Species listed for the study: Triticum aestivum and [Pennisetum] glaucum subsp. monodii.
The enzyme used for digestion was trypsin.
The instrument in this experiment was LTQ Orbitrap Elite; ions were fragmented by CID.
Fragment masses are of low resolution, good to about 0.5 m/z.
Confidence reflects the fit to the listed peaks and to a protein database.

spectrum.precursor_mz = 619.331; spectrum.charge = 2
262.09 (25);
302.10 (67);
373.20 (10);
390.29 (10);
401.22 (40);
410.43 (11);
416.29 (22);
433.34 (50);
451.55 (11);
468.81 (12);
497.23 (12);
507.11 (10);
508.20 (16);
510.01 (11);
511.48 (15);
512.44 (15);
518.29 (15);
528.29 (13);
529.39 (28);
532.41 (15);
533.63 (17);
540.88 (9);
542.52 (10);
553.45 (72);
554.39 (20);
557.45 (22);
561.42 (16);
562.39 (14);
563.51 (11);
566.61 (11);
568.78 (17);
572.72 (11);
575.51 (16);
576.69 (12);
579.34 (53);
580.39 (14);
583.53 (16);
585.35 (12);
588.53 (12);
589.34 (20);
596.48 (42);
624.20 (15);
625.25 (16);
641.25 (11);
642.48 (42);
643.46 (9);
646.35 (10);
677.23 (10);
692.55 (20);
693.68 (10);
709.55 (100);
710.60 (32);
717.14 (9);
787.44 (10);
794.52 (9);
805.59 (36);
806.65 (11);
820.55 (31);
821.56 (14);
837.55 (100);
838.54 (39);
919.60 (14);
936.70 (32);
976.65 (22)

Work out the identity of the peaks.
* 433.34 = y3 +K(+43.01)SR
* 596.48 = y4 +Y
* 709.55 = y5 +L
* 837.55 = y6 +Q
* 936.70 = y7 +V
* 302.10 = b3 +SDV
* 401.22 = b4 +V
* 529.39 = b5 +Q
* 642.48 = b6 +L
* 805.59 = b7 +Y
* 976.65 = b8 +K(+43.01)
* 919.60 = y7-NH3
* 787.44 = b7-H2O
* 643.46 = b6 13C
* 710.60 = y5 13C
* 806.65 = b7 13C
* 838.54 = y6 13C

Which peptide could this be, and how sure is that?
SDVVQLYK(+43.01)SR
Confidence in the match: probable
Other possibilities: -